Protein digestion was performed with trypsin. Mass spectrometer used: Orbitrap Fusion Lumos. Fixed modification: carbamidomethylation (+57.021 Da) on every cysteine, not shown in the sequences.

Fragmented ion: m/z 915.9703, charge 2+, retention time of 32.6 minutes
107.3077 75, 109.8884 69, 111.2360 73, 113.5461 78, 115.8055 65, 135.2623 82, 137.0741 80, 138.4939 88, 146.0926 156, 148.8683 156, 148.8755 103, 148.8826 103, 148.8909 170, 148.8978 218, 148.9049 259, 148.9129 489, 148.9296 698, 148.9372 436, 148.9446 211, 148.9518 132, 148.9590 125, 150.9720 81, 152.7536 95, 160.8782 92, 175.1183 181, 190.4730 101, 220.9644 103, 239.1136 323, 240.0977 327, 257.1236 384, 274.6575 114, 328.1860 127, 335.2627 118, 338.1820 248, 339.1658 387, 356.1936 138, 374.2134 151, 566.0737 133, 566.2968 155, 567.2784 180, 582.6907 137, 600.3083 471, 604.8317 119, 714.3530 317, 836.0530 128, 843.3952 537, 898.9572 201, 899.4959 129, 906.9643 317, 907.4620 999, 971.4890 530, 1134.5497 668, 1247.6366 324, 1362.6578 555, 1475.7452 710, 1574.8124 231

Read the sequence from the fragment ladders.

The precursor, m/z 915.9703 with charge state 2+, has neutral mass 1829.926 Da.

y-ion ladder, read starting at the C-terminus, from H2O plus a proton (19.018):
y1 175.1183: +156.1005 = R
y3 374.2134: +199.0951 = possibly A + Q (order not shown)
y5 600.3083: +226.0949 = possibly E + P (order not shown)
y6 714.3530: +114.0447 = N
y7 843.3952: +129.0422 = E
y8 971.4890: +128.0938 = K
y9 1134.5497: +163.0607 = Y
y10 1247.6366: +113.0869 = L/I
y11 1362.6578: +115.0212 = D
y12 1475.7452: +113.0874 = L/I
y13 1574.8124: +99.0672 = V
Gap between the last y ion and the whole peptide (MH+): 256.12 = tentatively Q + Q

Reading the b ions from the N-terminus, with a proton (1.007) as the start:
b2 257.1236: +256.1163 = tentatively Q + Q
b3 356.1936: +99.0700 = V

These singly charged ions give only part of the sequence: (256.1163 Da)VLDLYKEN(226.0949 Da)(199.0951 Da)R. Leu and Ile weigh the same, so both are written L.

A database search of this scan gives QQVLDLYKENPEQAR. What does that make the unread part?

QQ accounts for the 256.1163 gap (calc. 256.117).
PE accounts for the 226.0949 gap (calc. 226.095).
QA accounts for the 199.0951 gap (calc. 199.096).
Its calculated mass is 1829.927 Da, and the precursor gives 1829.926.

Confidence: high
Interpreted peaks:
175.1183  y1
239.1136  b2-H2O
240.0977  b2-NH3
257.1236  b2
328.1860  int. VLD
338.1820  b3-H2O
339.1658  b3-NH3
356.1936  b3
374.2134  y3
566.2968  b5-H2O
567.2784  b5-NH3
600.3083  y5
714.3530  y6
843.3952  y7
906.9643  precursor-H2O^2
907.4620  precursor-NH3^2
971.4890  y8
1134.5497  y9
1247.6366  y10
1362.6578  y11
1475.7452  y12
1574.8124  y13